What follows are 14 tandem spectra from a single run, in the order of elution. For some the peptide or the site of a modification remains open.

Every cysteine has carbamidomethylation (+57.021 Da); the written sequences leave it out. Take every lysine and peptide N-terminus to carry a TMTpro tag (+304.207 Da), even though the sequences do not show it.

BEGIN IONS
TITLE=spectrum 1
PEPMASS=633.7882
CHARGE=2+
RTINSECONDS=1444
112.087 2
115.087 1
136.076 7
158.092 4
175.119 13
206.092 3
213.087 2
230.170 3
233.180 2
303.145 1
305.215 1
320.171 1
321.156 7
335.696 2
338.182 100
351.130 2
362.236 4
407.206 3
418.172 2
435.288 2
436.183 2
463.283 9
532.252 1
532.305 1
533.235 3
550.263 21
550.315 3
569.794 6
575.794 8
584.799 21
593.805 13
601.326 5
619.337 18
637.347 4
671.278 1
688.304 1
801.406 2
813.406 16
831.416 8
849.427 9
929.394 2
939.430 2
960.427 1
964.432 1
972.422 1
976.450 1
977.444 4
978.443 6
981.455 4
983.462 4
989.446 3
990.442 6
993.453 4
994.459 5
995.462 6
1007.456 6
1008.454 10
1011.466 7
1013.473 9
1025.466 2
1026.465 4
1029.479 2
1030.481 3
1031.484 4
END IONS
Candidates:
1. GTSS(+79.97)PDYR, probability 0.98
Calculated mass: 1265.5614 Da; Backbone bonds with an ion: 6 of 7; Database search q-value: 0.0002
Fragment ions: immonium R-17 = 112.087 | immonium Y = 136.076 | y1-17 = 158.092 | y1 = 175.119 | internal PD = 213.087 | tag ion = 305.215 | y2-18 = 320.171 | y2-17 = 321.156 | y2 = 338.182 | b1 = 362.236 | a2 = 435.288 | y3-17 = 436.183 | b2 = 463.283 | y4-18 = 532.252 | b3-18 = 532.305 | y4-17 = 533.235 | y4 = 550.263 | b3 = 550.315 | precursor-98(2+) = 584.799 | b4-98 = 619.337 | b6-98 = 831.416 | b6 = 929.394

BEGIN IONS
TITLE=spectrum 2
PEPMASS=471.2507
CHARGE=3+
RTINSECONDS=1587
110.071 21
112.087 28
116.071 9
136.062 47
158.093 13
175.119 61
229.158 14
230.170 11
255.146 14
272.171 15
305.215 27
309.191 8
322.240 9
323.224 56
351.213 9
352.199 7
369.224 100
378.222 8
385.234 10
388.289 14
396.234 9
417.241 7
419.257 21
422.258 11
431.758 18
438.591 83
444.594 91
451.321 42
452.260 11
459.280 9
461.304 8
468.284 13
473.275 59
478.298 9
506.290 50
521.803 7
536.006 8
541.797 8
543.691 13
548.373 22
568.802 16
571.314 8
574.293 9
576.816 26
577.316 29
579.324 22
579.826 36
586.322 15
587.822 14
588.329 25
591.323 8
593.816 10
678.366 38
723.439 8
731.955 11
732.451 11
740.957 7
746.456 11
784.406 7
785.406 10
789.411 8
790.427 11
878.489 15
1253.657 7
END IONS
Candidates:
1. NSISRT(+79.97)PPR, probability 0.99
Calculated mass: 1410.7305 Da; Backbone bonds with an ion: 6 of 8; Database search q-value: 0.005
Fragment ions: immonium R-17 = 112.087 | y1-17 = 158.093 | y1 = 175.119 | y2-17 = 255.146 | y2 = 272.171 | tag ion = 305.215 | y3-18 = 351.213 | y3-17 = 352.199 | y3 = 369.224 | b1 = 419.257 | b5(2+) = 431.758 | precursor-98(3+) = 438.591 | y4-98 = 452.260 | b6-98(2+) = 473.275 | a2 = 478.298 | b2 = 506.290 | b7-98(2+) = 521.803

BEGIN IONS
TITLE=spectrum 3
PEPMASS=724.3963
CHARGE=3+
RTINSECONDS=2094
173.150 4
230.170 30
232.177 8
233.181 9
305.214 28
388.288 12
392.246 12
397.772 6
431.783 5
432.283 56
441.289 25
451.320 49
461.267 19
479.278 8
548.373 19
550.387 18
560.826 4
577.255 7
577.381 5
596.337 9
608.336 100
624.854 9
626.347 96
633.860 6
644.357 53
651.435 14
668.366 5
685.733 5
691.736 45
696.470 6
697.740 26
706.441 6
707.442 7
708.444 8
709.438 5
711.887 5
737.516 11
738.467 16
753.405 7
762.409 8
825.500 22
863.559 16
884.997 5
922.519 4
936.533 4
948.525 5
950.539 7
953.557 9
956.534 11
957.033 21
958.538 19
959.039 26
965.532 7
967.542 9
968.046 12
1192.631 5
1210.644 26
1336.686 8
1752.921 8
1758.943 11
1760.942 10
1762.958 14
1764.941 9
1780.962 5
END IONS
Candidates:
1. KGS(+79.97)PCQSSTVK, probability 0.99
Calculated mass: 2170.1639 Da; Backbone bonds with an ion: 9 of 10; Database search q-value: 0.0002
Fragment ions: tag ion = 305.214 | b2(2+) = 397.772 | b3-98(2+) = 432.283 | y1 = 451.320 | y2 = 550.387 | b5-98(2+) = 560.826 | b6-98(2+) = 624.854 | y3 = 651.435 | b7-98(2+) = 668.366 | precursor-98(3+) = 691.736 | b8-98(2+) = 711.887 | b1 = 737.516 | y4 = 738.467 | b9-98(2+) = 762.409 | y5 = 825.500 | b3-98 = 863.559 | y6-17 = 936.533 | y6 = 953.557 | y8-18 = 1192.631 | y8 = 1210.644 | y10-98 = 1336.686

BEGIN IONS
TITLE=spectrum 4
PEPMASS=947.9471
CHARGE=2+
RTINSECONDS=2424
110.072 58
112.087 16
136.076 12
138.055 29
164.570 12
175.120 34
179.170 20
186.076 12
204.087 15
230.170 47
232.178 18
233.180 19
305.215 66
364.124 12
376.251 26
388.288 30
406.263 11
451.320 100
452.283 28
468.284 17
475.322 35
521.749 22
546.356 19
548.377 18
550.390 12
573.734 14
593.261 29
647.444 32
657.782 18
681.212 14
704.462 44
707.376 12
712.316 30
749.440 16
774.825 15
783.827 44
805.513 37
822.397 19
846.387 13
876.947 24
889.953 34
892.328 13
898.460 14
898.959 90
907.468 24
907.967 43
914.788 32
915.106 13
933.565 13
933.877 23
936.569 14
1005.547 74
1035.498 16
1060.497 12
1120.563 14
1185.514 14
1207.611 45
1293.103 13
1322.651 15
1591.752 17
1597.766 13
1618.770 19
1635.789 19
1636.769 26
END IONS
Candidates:
1. TS(+79.97)DSDQQAYLVQR, probability 0.98
Calculated mass: 1893.8794 Da; Backbone bonds with an ion: 7 of 12; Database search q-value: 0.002
Fragment ions: immonium R-17 = 112.087 | immonium Y = 136.076 | y1 = 175.120 | tag ion = 305.215 | b1 = 406.263 | y6 = 749.440 | precursor-98(2+) = 898.959 | y8 = 1005.547 | y9 = 1120.563 | y10 = 1207.611 | y11 = 1322.651

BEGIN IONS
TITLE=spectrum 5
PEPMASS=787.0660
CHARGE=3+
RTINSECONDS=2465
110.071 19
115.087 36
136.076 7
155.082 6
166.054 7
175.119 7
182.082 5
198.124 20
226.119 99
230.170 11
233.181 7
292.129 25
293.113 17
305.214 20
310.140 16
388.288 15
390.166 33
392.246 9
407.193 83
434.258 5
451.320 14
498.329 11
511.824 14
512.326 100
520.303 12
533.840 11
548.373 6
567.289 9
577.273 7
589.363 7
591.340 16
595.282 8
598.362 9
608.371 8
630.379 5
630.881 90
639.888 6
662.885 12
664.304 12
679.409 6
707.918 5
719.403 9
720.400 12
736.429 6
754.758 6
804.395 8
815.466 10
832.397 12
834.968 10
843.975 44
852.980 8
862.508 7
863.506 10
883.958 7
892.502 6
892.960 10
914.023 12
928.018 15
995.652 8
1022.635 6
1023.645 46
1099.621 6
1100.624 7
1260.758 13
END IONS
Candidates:
1. SQAKPGT(+79.97)PGGTGGPAPQY, probability 0.99
Calculated mass: 2358.1866 Da; Backbone bonds with an ion: 9 of 17
Fragment ions: immonium Y = 136.076 | internal PG = 155.082 | y1 = 182.082 | internal PQ-28 = 198.124 | internal PQ = 226.119 | y2-18 = 292.129 | y2-17 = 293.113 | tag ion = 305.214 | y2 = 310.140 | y3-17 = 390.166 | b1 = 392.246 | y3 = 407.193 | b4(2+) = 512.326 | b2 = 520.303 | b6(2+) = 589.363 | b3 = 591.340 | b7-98(2+) = 630.881 | b8-98(2+) = 679.409 | b9-98(2+) = 707.918 | b10-98(2+) = 736.429 | b12-98(2+) = 815.466 | b13-98(2+) = 843.975 | b13-18(2+) = 883.958 | b14-98(2+) = 892.502 | b13(2+) = 892.960 | b15-98(2+) = 928.018 | a4 = 995.652 | b4 = 1023.645 | b7-98 = 1260.758

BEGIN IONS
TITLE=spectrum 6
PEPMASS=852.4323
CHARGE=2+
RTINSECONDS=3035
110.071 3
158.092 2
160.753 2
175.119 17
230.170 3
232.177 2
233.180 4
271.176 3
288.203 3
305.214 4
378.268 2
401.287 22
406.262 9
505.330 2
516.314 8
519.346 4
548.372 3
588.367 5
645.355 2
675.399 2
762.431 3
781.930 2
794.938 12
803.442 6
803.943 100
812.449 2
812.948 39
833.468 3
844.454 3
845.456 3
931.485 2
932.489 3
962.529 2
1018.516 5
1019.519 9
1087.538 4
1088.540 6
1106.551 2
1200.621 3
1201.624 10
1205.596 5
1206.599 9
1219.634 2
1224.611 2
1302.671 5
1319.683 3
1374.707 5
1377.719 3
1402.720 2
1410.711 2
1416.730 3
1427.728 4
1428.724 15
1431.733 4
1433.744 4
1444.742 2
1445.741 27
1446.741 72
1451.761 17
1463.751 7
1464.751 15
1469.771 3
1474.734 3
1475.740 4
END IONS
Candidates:
1. TLS(+79.97)SSAQEDIIR, probability 0.99
Calculated mass: 1702.8463 Da; Backbone bonds with an ion: 10 of 11
Fragment ions: y1-17 = 158.092 | y1 = 175.119 | y2-17 = 271.176 | y2 = 288.203 | tag ion = 305.214 | a1 = 378.268 | y3 = 401.287 | b1 = 406.262 | y4 = 516.314 | b2 = 519.346 | b3-98 = 588.367 | y5 = 645.355 | b4-98 = 675.399 | b5-98 = 762.431 | precursor-98(2+) = 803.442 | b6-98 = 833.468 | y7 = 844.454 | y8 = 931.485 | y9 = 1018.516 | y10-98 = 1087.538 | y11-98 = 1200.621 | b9-98 = 1205.596

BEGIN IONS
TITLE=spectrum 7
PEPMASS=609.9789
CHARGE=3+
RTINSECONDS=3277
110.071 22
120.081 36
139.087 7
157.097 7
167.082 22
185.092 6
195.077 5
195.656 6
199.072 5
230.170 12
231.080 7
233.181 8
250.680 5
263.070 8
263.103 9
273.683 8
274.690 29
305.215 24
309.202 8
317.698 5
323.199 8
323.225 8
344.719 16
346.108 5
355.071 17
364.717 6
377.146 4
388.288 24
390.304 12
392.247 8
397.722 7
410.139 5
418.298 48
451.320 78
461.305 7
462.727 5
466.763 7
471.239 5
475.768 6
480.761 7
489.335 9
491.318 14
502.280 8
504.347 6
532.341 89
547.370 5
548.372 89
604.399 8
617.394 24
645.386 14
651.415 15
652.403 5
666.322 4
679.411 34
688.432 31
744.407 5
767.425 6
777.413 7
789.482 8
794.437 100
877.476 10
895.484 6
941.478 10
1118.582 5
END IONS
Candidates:
1. LNFDM(+15.99)TAS(+79.97)PK, probability 0.99
Calculated mass: 1826.9135 Da; Backbone bonds with an ion: 7 of 9
Fragment ions: immonium F = 120.081 | internal DM(+15.99) = 263.070 | internal FD = 263.103 | y2(2+) = 274.690 | tag ion = 305.215 | y3-98(2+) = 309.202 | y4-98(2+) = 344.719 | internal NFD = 377.146 | a1 = 390.304 | internal FDM(+15.99) = 410.139 | b1 = 418.298 | y1 = 451.320 | a2 = 504.347 | b2 = 532.341 | y2 = 548.372 | y3-98 = 617.394 | a3 = 651.415 | b3 = 679.411 | y4-98 = 688.432 | b4-17 = 777.413 | y5-98 = 789.482 | b4 = 794.437 | b5-64 = 877.476 | b5 = 941.478

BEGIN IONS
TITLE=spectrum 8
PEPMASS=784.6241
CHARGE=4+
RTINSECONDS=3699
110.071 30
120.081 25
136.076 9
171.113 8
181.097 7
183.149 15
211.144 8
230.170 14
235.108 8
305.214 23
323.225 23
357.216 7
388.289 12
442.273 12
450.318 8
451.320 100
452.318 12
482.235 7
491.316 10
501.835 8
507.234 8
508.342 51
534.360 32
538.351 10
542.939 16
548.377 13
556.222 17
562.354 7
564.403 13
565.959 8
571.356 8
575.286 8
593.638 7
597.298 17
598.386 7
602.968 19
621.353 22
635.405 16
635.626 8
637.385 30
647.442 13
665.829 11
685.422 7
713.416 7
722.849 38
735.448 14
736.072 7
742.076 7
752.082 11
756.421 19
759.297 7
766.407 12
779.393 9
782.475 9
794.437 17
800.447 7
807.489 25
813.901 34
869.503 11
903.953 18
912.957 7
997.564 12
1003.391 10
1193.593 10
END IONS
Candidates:
1. HGSGADS(+79.97)DYENTQSGDPLLGLEGK, probability 0.45
2. HGS(+79.97)GADSDYENTQSGDPLLGLEGK, probability 0.45
The peaks do not settle the modification site.
Fragment ions under the best match: immonium H = 110.071 | immonium Y = 136.076 | tag ion = 305.214 | b1 = 442.273 | y1 = 451.320 | y2-17 = 491.316 | b8-98(2+) = 507.234 | y2 = 508.342 | b8(2+) = 556.222 | y3 = 637.385 | b11(2+) = 759.297 | y5 = 807.489 | b16(2+) = 1003.391

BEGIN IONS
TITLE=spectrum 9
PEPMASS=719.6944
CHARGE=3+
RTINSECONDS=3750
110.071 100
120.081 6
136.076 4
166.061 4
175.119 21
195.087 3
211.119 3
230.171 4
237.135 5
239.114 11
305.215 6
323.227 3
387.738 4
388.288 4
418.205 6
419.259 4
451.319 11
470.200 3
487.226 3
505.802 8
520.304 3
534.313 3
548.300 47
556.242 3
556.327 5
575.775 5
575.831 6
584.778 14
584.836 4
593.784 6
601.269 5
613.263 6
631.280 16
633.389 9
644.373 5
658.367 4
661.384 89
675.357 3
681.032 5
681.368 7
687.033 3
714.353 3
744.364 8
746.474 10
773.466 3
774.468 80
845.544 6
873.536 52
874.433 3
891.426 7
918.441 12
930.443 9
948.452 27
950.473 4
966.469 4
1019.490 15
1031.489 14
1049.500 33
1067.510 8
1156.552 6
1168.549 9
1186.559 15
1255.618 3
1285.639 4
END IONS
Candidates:
1. GGELLVHTGFLGSS(+79.97)QDR, probability 0.80
2. GGELLVHTGFLGS(+79.97)SQDR, probability 0.20
The peaks do not settle the modification site.
Fragment ions under the best match: immonium H = 110.071 | immonium F = 120.081 | y1 = 175.119 | internal HT-28 = 211.119 | internal VH = 237.135 | internal HT = 239.114 | tag ion = 305.215 | y3 = 418.205 | b2 = 419.259 | y4-98 = 487.226 | b7(2+) = 505.802 | a3 = 520.304 | b3 = 548.300 | b8(2+) = 556.327 | b9-18(2+) = 575.831 | b9(2+) = 584.836 | y11-98(2+) = 593.784 | y6-98 = 631.280 | a4 = 633.389 | b10(2+) = 658.367 | b4 = 661.384 | precursor-98(3+) = 687.033 | y7-98 = 744.364 | a5 = 746.474 | b5 = 774.468 | a6 = 845.544 | b6 = 873.536 | y8-98 = 891.426 | y9-98 = 948.452 | y10-98 = 1049.500 | y11-98 = 1186.559 | y12-98 = 1285.639

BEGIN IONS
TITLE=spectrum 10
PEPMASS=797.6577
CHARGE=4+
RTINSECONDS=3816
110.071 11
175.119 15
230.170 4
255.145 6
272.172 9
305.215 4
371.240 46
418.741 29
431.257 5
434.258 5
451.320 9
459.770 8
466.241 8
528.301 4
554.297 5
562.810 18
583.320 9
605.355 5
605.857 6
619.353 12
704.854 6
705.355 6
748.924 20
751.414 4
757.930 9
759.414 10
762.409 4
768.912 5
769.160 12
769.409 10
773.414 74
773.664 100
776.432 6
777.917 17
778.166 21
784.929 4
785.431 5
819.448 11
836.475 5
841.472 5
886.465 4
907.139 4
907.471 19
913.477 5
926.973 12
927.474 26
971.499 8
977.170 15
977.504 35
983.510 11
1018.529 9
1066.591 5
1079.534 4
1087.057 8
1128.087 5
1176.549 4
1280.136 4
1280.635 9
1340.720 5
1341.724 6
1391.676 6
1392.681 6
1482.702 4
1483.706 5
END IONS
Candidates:
1. ELTNRHS(+79.97)LPFSLPSQMEPRPDVPR, probability 0.98
Calculated mass: 3186.5970 Da; Backbone bonds with an ion: 11 of 23; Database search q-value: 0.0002
Fragment ions: immonium H = 110.071 | y1 = 175.119 | y2-17 = 255.145 | y2 = 272.172 | tag ion = 305.215 | y3 = 371.240 | y7(2+) = 418.741 | b1 = 434.258 | b5(2+) = 459.770 | internal PRPD = 466.241 | b6(2+) = 528.301 | b7-98(2+) = 562.810 | y5 = 583.320 | b8-98(2+) = 619.353 | y12(2+) = 704.854 | y12(2+) iso1 = 705.355 | b11-98(2+) = 784.929 | b11-98(2+) iso1 = 785.431 | y7-17 = 819.448 | y7 = 836.475 | b12-98(2+) = 841.472 | y16(2+) = 926.973 | y16(2+) iso1 = 927.474 | y17(2+) = 983.510 | y9-17 = 1079.534 | y12-17 = 1391.676 | y12-17 iso1 = 1392.681

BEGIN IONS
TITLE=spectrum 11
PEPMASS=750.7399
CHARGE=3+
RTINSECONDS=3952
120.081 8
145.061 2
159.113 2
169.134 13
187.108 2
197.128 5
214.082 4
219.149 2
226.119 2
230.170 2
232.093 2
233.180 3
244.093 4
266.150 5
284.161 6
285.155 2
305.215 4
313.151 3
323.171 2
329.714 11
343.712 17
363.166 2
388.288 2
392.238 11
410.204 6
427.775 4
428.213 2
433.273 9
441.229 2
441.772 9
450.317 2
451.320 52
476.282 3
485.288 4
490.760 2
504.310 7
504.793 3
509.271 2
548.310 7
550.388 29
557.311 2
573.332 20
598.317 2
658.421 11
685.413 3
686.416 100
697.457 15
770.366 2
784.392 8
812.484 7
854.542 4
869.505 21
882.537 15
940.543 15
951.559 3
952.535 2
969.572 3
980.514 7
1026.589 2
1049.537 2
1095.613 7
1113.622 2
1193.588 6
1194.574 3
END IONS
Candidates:
1. QAS(+79.97)LPVSGSVAGDFVK, probability 0.99
Calculated mass: 2249.1954 Da; Backbone bonds with an ion: 10 of 15; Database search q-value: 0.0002
Fragment ions: immonium F = 120.081 | internal SG = 145.061 | internal VS-28 = 159.113 | internal PV-28 = 169.134 | internal VS = 187.108 | internal PV = 197.128 | internal SGS-18 = 214.082 | internal SGS = 232.093 | internal AGD = 244.093 | internal PVS-18 = 266.150 | internal PVS = 284.161 | tag ion = 305.215 | internal PVSGS = 428.213 | b1 = 433.273 | y1 = 451.320 | b2 = 504.310 | y2 = 550.388 | b3-98 = 573.332 | b4-98 = 686.416 | y3 = 697.457 | b4 = 784.392 | y4 = 812.484 | y5 = 869.505 | b6-98 = 882.537 | y6 = 940.543 | b7-98 = 969.572 | b6 = 980.514 | b8-98 = 1026.589 | b7-18 = 1049.537 | b9-98 = 1113.622 | b9-18 = 1193.588 | b9-17 = 1194.574

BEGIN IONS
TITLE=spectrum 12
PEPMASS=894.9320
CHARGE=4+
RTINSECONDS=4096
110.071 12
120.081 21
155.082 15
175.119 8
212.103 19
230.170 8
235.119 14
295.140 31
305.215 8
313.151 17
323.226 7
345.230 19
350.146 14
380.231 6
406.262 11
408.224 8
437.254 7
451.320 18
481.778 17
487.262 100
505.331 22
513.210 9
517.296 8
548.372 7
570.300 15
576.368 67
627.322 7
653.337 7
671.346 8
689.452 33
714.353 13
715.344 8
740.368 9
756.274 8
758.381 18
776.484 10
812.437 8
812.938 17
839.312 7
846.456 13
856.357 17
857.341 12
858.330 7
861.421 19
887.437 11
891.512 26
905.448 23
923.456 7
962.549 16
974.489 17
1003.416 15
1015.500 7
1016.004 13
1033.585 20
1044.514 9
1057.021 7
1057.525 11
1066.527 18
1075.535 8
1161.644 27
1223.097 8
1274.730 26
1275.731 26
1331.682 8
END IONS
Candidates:
1. TVAISDAAQLPHDYCTTPGGTLFSTT(+79.97)PGGTR, probability 0.98
Calculated mass: 3575.6928 Da; Backbone bonds with an ion: 15 of 30
Fragment ions: immonium H = 110.071 | immonium F = 120.081 | internal PG = 155.082 | y1 = 175.119 | internal PGG = 212.103 | internal PH = 235.119 | tag ion = 305.215 | internal TPGG = 313.151 | internal PHD = 350.146 | b1 = 406.262 | y5 = 487.262 | b2 = 505.331 | internal PHDY = 513.210 | a3 = 548.372 | y6-98 = 570.300 | b3 = 576.368 | y7-98 = 671.346 | b4 = 689.452 | y8-98 = 758.381 | b5 = 776.484 | b13(2+) = 812.437 | y8 = 856.357 | b6 = 891.512 | y9-98 = 905.448 | b7 = 962.549 | y9 = 1003.416 | b16-18(2+) = 1015.500 | b16-17(2+) = 1016.004 | b8 = 1033.585 | b17-17(2+) = 1066.527 | b9 = 1161.644 | b10 = 1274.730 | b10 iso1 = 1275.731

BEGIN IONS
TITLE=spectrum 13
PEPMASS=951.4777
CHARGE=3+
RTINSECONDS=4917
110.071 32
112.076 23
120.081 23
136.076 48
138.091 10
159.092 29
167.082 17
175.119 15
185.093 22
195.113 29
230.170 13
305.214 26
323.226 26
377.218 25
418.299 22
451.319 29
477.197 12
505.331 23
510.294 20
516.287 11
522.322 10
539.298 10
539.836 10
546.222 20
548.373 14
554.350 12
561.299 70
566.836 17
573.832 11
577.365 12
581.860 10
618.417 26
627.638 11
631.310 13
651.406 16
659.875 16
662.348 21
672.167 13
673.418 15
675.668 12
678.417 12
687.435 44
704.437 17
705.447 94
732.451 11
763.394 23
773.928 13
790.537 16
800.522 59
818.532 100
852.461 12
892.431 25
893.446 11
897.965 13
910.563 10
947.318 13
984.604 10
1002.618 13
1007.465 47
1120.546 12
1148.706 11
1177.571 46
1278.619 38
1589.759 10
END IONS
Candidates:
1. LSISLPSYES(+79.97)LTGLDETTPTSTR, probability 0.80
2. LSISLPSY(+79.97)ESLTGLDETTPTSTR, probability 0.15
3. LSISLPS(+79.97)YESLTGLDETTPTSTR, probability 0.05
The peaks do not settle the modification site.
Fragment ions under the best match: immonium Y = 136.076 | internal PS-18 = 167.082 | y1 = 175.119 | internal PS = 185.093 | tag ion = 305.214 | b1 = 418.299 | internal PSYE = 477.197 | b2 = 505.331 | y5 = 561.299 | b3 = 618.417 | y6 = 662.348 | b4-18 = 687.435 | b4 = 705.447 | y7 = 763.394 | a5 = 790.537 | b5-18 = 800.522 | b5 = 818.532 | y8 = 892.431 | b7-18 = 984.604 | b7 = 1002.618 | y9 = 1007.465 | y10 = 1120.546 | y11 = 1177.571 | y12 = 1278.619 | y15-98 = 1589.759

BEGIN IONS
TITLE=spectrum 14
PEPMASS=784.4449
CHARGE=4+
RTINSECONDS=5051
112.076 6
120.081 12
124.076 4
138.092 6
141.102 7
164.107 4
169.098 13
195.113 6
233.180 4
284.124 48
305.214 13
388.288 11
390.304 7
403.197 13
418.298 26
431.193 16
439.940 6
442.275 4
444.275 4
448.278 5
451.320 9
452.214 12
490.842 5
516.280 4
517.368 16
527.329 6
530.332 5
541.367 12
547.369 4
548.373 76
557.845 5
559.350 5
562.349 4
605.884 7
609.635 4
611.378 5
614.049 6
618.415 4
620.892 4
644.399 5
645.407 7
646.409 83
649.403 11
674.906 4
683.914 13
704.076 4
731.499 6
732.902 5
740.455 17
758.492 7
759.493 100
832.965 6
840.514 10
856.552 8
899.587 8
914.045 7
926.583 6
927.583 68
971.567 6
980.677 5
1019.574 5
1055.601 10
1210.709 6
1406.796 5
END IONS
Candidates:
1. IVELPAPADFLSLS(+79.97)SETKPK, probability 0.90
2. IVELPAPADFLSLSS(+79.97)ETKPK, probability 0.10
The peaks do not settle the modification site.
Calculated mass: 3133.7498 Da; Backbone bonds with an ion: 15 of 19; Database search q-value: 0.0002
Fragment ions under the best match: immonium F = 120.081 | internal PA-28 = 141.102 | internal PA = 169.098 | internal PAD = 284.124 | tag ion = 305.214 | a1 = 390.304 | b1 = 418.298 | internal PADF = 431.193 | y1 = 451.320 | internal PAPAD = 452.214 | y3(2+) = 490.842 | b2 = 517.368 | y4(2+) = 541.367 | y2 = 548.373 | y5(2+) = 605.884 | a3 = 618.415 | b3 = 646.409 | y6(2+) = 649.403 | y7-98(2+) = 683.914 | a4 = 731.499 | y7(2+) = 732.902 | y8-98(2+) = 740.455 | b4 = 759.493 | y9(2+) = 832.965 | y10-98(2+) = 840.514 | b5 = 856.552 | a6 = 899.587 | y11-98(2+) = 914.045 | b6 = 927.583 | y12-98(2+) = 971.567 | y3 = 980.677 | y14-98(2+) = 1055.601 | b9 = 1210.709

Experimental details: Sample from Homo sapiens. Sample details: strain: HEC-50B; material: cells; time: 12 days culture; extract: phosphopeptides (Fe-NTA enrichment); mixed conditions: wild type and MAPK14 knockout, 2D monolayer and 3D spheroid; fraction: 4. The proteins had been digested by trypsin. Measured on Orbitrap Exploris 480 (HCD).